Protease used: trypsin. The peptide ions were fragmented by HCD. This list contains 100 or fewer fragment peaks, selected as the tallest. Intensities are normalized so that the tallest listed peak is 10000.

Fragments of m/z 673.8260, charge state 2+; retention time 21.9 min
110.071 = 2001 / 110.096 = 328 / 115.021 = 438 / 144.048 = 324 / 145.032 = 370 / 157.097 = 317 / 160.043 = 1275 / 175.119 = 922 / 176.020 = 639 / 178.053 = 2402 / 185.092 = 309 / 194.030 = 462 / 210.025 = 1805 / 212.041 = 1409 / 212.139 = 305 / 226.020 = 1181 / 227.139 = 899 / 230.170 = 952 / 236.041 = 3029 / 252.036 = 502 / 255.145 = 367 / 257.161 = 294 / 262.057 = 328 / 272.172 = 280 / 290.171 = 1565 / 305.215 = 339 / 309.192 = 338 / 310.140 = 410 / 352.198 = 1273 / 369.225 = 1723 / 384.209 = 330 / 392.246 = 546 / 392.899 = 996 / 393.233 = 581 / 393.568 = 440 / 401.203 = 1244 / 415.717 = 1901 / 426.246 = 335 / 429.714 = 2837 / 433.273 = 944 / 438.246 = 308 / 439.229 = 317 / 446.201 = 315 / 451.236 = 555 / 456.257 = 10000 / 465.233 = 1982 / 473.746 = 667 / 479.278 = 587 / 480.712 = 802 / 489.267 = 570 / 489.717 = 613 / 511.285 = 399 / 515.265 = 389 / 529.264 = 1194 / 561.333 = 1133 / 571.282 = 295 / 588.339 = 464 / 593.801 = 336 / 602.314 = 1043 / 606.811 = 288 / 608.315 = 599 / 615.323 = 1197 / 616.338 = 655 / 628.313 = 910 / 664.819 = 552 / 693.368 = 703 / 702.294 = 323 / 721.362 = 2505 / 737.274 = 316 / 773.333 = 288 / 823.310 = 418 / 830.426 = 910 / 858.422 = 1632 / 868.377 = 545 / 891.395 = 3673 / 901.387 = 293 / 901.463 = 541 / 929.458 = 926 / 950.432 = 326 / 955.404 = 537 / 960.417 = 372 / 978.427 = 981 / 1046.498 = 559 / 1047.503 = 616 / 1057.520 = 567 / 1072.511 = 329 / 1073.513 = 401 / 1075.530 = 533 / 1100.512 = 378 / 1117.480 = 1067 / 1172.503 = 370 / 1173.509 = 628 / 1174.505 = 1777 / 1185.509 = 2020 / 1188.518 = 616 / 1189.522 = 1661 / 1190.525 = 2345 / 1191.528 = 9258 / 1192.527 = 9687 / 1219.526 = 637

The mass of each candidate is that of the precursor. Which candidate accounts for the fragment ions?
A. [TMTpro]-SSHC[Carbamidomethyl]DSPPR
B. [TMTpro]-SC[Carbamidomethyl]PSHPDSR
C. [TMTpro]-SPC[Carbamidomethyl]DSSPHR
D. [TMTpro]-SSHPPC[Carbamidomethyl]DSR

A
The matched b and y ions number 14 for A, 3 for B, 3 for C and 6 for D.

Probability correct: 0.99
Peak annotations:
175.119 y1
272.172 y2
369.225 y3
456.257 y4
571.282 y5
868.377 y7
955.404 y8
392.246 b1
479.278 b2
616.338 b3
891.395 b5
446.201 b5++
978.427 b6
489.717 b6++
255.145 y2-NH3
352.198 y3-NH3
438.246 y4-H2O
439.229 y4-NH3
960.417 b6-H2O
480.712 b6-H2O++
588.339 a3
950.432 a6
664.819 parent-H2O++
110.071 Imm-H
305.215 intact tag